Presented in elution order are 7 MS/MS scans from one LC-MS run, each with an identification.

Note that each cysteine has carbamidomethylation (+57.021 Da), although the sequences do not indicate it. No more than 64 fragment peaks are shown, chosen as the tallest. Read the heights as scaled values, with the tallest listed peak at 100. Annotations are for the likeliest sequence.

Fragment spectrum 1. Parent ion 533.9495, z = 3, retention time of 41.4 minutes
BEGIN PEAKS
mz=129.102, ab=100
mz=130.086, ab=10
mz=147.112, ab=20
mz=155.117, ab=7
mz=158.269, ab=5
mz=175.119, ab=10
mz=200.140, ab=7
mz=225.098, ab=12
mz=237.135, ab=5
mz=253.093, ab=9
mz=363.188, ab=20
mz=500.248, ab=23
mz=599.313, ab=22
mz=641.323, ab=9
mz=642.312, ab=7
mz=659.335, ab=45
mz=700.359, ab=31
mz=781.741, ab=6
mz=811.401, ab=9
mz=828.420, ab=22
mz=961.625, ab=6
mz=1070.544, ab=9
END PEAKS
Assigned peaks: 129.102 is y1-H2O, 659.335 is b6, 700.359 is y6, 500.248 is y4, 599.313 is y5, 828.420 is y7, 147.112 is y1, 363.188 is y3, 225.098 is HS internal, 130.086 is y1-NH3, 811.401 is y7-NH3, 1070.544 is y9, 641.323 is b6-H2O, 642.312 is b6-NH3, 200.140 is b2, 237.135 is VH internal
Matches:
- KATTQELQTVHSEK (99%)

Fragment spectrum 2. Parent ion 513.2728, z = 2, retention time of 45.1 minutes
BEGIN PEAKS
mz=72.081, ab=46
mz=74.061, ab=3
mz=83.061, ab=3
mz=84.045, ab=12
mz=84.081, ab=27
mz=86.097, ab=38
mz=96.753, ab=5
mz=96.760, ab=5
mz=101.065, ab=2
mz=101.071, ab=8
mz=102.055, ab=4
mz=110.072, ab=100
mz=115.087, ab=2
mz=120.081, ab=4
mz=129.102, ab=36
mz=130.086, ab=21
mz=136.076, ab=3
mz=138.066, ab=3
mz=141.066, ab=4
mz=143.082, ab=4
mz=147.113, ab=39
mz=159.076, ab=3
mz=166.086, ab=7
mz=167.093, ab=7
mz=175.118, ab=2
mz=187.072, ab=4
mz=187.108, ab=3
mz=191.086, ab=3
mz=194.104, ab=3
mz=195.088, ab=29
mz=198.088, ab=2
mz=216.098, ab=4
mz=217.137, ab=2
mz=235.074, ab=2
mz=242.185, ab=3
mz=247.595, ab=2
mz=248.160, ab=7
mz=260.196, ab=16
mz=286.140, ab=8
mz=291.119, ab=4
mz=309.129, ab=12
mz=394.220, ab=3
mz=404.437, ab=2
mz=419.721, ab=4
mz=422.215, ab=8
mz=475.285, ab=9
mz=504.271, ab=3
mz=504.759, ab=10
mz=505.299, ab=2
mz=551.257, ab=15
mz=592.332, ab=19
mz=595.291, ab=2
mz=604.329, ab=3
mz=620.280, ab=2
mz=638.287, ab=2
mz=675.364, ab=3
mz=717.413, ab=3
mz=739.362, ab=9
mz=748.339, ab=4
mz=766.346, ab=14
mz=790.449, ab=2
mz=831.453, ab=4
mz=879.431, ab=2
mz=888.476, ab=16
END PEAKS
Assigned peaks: 110.072 is immonium H, 147.113 is y1, 86.097 is immonium L/I, 129.102 is y1-H2O, 195.088 is b2, 84.081 is immonium K-NH3, 130.086 is y1-NH3, 888.476 is y8, 260.196 is y2, 551.257 is b5, 766.346 is b7, 309.129 is b3, 84.045 is immonium E-H2O, 504.759 is parent-NH3++, 475.285 is y4, 422.215 is b4, 101.071 is immonium Q, 167.093 is a2, 102.055 is immonium E, 216.098 is SQ internal, 291.119 is b3-H2O, 748.339 is b7-H2O, 831.453 is y7, 717.413 is y6, 504.271 is parent-H2O++, 242.185 is y2-H2O, 604.329 is y5, 394.220 is a4, 620.280 is b6-H2O, 638.287 is b6, 879.431 is b8, 198.088 is SQ-H2O internal
Matches:
- HGNIESQLK (99%)

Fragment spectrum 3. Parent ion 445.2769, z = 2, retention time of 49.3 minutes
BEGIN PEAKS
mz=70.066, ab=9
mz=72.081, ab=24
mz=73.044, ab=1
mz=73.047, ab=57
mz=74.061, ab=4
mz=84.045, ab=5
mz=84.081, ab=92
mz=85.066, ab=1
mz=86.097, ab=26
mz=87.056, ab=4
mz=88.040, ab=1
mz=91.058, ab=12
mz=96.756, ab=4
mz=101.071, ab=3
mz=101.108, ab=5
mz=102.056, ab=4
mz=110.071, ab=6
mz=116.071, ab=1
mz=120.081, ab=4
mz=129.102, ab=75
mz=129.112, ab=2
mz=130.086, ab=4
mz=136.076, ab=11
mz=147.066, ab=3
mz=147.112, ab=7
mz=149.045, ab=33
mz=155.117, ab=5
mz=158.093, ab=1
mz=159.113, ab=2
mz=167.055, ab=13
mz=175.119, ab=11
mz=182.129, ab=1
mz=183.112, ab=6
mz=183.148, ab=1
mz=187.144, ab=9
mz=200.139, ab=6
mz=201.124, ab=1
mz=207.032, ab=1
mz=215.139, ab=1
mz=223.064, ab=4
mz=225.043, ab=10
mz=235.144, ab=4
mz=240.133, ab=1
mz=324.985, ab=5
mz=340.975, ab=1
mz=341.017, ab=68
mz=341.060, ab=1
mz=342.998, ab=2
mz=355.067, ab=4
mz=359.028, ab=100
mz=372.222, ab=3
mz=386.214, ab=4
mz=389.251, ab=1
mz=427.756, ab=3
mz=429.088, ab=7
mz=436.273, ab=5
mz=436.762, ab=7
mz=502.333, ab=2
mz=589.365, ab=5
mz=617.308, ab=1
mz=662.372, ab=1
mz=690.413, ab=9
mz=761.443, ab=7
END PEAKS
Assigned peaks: 84.081 is immonium K-NH3, 86.097 is immonium L/I, 175.119 is y1, 690.413 is y6, 761.443 is y7, 436.762 is parent-NH3++, 200.139 is b2, 183.112 is b2-NH3, 436.273 is parent-H2O++, 101.108 is a1, 589.365 is y5, 74.061 is immonium T, 372.222 is y3-NH3, 129.112 is immonium R, 502.333 is y4, 182.129 is b2-H2O, 389.251 is y3, 158.093 is y1-NH3
Matches:
- KATSITLR (90%)

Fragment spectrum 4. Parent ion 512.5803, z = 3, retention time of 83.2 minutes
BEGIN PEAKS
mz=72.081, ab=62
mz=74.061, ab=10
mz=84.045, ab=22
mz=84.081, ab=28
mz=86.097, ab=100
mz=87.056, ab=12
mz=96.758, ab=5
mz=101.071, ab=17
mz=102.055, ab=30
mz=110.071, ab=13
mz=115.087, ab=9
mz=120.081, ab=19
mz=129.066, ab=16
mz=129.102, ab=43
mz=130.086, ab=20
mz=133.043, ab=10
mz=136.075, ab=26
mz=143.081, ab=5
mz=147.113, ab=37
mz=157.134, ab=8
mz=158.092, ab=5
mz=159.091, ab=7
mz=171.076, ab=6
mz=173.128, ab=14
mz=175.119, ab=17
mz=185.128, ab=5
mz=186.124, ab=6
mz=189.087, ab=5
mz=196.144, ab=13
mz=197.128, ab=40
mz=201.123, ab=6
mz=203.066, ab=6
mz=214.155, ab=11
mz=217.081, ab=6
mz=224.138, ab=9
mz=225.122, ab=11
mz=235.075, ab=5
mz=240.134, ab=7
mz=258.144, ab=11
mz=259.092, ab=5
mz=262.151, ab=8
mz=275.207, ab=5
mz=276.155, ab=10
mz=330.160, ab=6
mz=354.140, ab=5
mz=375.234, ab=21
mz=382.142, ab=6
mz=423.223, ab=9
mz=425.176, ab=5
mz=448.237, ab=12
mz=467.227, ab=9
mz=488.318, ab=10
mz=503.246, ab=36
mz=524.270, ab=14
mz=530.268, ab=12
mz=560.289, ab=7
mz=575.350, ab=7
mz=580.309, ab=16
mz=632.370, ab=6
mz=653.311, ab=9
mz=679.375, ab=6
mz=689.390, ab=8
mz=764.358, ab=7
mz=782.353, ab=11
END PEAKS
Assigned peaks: 86.097 is immonium L/I, 72.081 is immonium V, 102.055 is immonium E, 136.075 is immonium Y, 84.045 is immonium E-H2O, 375.234 is y3, 175.119 is y1, 110.071 is immonium H, 258.144 is GSL internal, 133.043 is immonium C(cam), 488.318 is y4, 262.151 is y2, 689.390 is y7, 240.134 is GSL-H2O internal, 575.350 is y5, 632.370 is y6, 425.176 is SEHA internal, 354.140 is SEH internal, 158.092 is y1-NH3
Matches:
- VSEHAYCGGSLISR (99%)
Probably co-isolated: QLEETFEK/2 at m/z 512.25, with 147.113 is y1, 276.155 is y2, 423.223 is y3, 524.270 is y4, 653.311 is y5, 782.353 is y6

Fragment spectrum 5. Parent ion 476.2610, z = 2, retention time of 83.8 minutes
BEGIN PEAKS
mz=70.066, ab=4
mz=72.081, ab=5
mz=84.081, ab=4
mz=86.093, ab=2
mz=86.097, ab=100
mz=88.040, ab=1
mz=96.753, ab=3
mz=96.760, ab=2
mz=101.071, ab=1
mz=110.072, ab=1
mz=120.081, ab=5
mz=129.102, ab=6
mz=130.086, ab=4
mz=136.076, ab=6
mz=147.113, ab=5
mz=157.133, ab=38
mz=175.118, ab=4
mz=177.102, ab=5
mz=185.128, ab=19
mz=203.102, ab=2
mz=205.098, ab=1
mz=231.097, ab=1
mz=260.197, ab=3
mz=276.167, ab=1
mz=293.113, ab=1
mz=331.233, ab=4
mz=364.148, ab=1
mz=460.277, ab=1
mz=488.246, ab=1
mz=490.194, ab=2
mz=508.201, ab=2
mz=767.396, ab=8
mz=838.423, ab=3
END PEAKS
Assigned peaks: 86.097 is immonium L/I, 157.133 is a2, 185.128 is b2, 767.396 is y7, 136.076 is immonium Y, 129.102 is y1-H2O, 147.113 is y1, 84.081 is immonium K-NH3, 130.086 is y1-NH3, 331.233 is y3, 260.197 is y2, 838.423 is y8, 460.277 is y4, 293.113 is YE internal, 364.148 is YEA internal
Matches:
- LAGSYEALK (99%)

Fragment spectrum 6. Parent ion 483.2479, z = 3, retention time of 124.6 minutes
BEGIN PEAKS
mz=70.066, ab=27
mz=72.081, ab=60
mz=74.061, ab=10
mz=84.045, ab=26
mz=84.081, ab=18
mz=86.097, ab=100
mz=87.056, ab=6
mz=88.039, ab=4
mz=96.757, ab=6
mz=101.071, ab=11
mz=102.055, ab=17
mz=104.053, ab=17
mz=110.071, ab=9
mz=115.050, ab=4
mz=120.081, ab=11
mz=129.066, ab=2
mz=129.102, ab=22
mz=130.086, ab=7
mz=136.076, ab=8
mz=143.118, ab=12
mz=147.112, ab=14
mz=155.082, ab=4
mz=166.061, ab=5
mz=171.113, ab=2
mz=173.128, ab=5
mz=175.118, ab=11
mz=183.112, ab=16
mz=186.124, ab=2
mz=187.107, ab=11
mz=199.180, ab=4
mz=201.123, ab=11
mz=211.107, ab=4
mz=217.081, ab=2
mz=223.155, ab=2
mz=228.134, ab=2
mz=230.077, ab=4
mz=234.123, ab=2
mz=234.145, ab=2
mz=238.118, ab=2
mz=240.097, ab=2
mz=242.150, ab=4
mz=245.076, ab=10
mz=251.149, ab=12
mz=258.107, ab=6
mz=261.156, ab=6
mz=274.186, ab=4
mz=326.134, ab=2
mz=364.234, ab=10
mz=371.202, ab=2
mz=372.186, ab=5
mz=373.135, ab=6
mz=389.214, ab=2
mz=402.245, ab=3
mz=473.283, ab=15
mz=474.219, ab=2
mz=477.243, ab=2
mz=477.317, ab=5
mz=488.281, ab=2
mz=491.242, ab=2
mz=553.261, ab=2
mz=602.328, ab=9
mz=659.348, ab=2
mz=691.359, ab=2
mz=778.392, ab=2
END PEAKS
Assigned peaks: 86.097 is immonium L/I, 72.081 is immonium V, 84.045 is immonium E-H2O, 129.102 is y1-H2O, 84.081 is immonium K-NH3, 102.055 is a1, 147.112 is y1, 101.071 is immonium Q, 74.061 is y1++, 130.086 is y1-NH3, 477.243 is parent-H2O+++, 778.392 is y7, 691.359 is y6, 234.145 is y2, 553.261 is b5-H2O, 491.242 is y4, 474.219 is y4-NH3
Matches:
- EALQEVSSLQESK (90%)
Probably co-isolated: IHILPGTGGEAQVR/3 at m/z 483.27, with 175.118 is y1, 251.149 is b2, 274.186 is y2, 364.234 is b3, 402.245 is y3, 473.283 is y4, 477.317 is b4, 602.328 is y5, 659.348 is y6

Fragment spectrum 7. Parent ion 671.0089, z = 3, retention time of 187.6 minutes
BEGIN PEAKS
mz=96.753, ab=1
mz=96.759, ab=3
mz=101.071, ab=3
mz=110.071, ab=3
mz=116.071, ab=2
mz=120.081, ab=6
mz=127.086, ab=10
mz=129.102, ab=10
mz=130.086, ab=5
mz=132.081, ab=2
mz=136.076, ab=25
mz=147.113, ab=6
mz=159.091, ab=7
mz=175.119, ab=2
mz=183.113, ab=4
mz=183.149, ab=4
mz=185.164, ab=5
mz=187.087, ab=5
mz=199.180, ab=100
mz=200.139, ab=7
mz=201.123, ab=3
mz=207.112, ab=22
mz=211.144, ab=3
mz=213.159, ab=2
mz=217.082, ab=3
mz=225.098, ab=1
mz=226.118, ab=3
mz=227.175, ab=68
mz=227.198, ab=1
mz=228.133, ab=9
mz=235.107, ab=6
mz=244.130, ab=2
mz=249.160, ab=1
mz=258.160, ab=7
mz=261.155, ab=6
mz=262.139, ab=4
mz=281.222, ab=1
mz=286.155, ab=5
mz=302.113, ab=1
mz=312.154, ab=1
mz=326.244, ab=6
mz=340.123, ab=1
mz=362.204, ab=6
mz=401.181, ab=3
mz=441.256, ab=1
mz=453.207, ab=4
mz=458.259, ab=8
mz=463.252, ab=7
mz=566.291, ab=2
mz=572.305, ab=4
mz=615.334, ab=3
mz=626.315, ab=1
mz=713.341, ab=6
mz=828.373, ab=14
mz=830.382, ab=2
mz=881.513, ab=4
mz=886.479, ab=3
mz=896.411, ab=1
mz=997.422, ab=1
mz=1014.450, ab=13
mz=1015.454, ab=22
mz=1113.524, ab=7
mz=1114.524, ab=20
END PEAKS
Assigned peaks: 136.076 is immonium Y, 207.112 is a2, 129.102 is y1-H2O, 458.259 is y4, 147.113 is y1, 235.107 is b2, 130.086 is y1-NH3, 881.513 is y8, 572.305 is y5, 262.139 is y2, 101.071 is immonium Q, 110.071 is immonium H, 244.130 is y2-H2O, 441.256 is y8++
Matches:
- AYIDSHIQSDPLVNPVDK (90%)

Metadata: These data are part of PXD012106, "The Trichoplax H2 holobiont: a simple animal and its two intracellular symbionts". In terms of species, the sample is from Trichoplax sp. H2. Sample details: material: whole animals. The sample was digested using trypsin. Acquisition details: instrument Q Exactive, fragmentation HCD.